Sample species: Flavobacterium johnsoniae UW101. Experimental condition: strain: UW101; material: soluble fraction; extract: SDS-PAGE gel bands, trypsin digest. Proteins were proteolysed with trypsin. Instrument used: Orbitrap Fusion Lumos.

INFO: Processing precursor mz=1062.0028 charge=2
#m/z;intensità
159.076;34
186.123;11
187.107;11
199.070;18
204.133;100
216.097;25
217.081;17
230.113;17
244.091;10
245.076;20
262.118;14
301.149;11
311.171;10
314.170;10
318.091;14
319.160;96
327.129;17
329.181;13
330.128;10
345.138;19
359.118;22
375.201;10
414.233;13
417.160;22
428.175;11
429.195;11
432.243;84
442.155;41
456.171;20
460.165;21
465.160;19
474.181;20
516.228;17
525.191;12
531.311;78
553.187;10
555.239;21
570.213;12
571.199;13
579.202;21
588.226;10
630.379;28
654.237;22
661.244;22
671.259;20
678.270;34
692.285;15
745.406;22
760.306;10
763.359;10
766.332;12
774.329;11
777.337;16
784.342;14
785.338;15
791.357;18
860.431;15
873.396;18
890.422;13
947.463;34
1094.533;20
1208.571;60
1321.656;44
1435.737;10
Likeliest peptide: TGAN(+0.98)ENTIINFSDDVVIDGK (0.99)
Elemental formula: C90H143N23O36 | Theoretical neutral mass: 2122.0066 Da | Precursor mass error: -7.3 ppm | Intensity explained: 74% | Bond coverage: 16 of 19 | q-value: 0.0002 | From protein: DUF2911 domain-containing protein (Fjoh_2778, A5FG64) | Protein positions: 68-87
Peak assignments:
159.076: b(2)
186.123: y(2)-18
187.107: y(2)-17
204.133: y(2)
216.097: internal-NT
217.081: internal-N(+0.98)E-28
230.113: b(3)
244.091: internal-EN
245.076: internal-N(+0.98)E
262.118: internal-NF
301.149: y(3)-18
311.171: internal-NTI-18
314.170: internal-DVV
318.091: internal-SDD
319.160: y(3)
327.129: b(4)-18
329.181: internal-NTI
330.128: internal-DDV
345.138: b(4)
359.118: internal-N(+0.98)EN
375.201: internal-INF
414.233: y(4)-18
417.160: internal-SDDV
429.195: internal-DDVV
432.243: y(4)
456.171: b(5)-18
460.165: internal-N(+0.98)ENT
465.160: internal-FSDD
474.181: b(5)
531.311: y(5)
570.213: b(6)-18
571.199: b(6)-17
588.226: b(6)
630.379: y(6)
671.259: b(7)-18
745.406: y(7)
784.342: b(8)-18
860.431: y(8)
947.463: y(9)
1094.533: y(10)
1208.571: y(11)
1321.656: y(12)